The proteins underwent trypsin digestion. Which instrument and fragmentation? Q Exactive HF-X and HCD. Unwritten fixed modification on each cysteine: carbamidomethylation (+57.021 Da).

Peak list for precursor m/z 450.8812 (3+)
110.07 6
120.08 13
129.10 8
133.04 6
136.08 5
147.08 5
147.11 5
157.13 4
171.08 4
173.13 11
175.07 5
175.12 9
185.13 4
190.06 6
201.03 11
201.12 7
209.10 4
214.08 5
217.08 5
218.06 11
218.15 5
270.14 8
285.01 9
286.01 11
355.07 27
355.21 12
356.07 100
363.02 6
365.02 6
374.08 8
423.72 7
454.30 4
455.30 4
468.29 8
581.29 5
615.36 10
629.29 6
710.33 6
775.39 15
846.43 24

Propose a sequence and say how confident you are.
GCSSIACFLHAK
Match probability: 99%

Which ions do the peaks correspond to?
110.07 (imm(H)) | 120.08 (imm(F)) | 129.10 (y1-H2O) | 133.04 (imm(C(cam))) | 147.11 (y1) | 190.06 (a2) | 201.12 (y2-NH3) | 218.06 (b2) | 218.15 (y2) | 355.21 (y3) | 423.72 (y7^2+) | 468.29 (y4) | 615.36 (y5) | 775.39 (y6) | 846.43 (y7)

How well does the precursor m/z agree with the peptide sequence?
By calculation the m/z is 450.8813, which means an error of -0.2 ppm.

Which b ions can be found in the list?
b2.